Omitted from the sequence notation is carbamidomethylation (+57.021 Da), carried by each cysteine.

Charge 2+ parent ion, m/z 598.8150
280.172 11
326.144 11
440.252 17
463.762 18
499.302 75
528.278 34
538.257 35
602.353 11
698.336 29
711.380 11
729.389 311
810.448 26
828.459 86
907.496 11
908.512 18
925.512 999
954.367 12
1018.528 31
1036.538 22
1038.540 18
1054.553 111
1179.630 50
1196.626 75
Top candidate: AAEPVETPNIR
Chance of being right: 0.99
Not ruled out: none close
Chemical formula: C51H85N15O18
Calculated mass: 1195.6197 Da
Share of listed intensity explained: 87%
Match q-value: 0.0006
Observed mass: 1195.615 Da
Order not fixed by the main ion series: E6-T7, P8-R11
Annotated peaks:
* 499.30 = y_4+
* 698.34 = b_7+
* 711.38 = y_6-H2O+
* 729.39 = y_6+
* 810.45 = y_7-H2O+
* 828.46 = y_7+
* 907.50 = y_8-H2O+
* 925.51 = y_8+
* 1036.54 = y_9-H2O+
* 1054.55 = y_9+
* 1196.63 = parent+

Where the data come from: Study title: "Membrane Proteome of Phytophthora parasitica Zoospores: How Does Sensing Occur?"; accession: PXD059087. Sample from Phytophthora nicotianae. Recorded for this sample: material: zoospore cell body membrane fraction; time: zoospore stage; medium: V8 liquid medium, then 2% water agar for 7 days, zoospores released in water; extract: membrane-enriched (Mem-PER), SDS-PAGE gel band in-gel tryptic digest. The sample was digested using trypsin. Spectrometer: timsTOF Pro.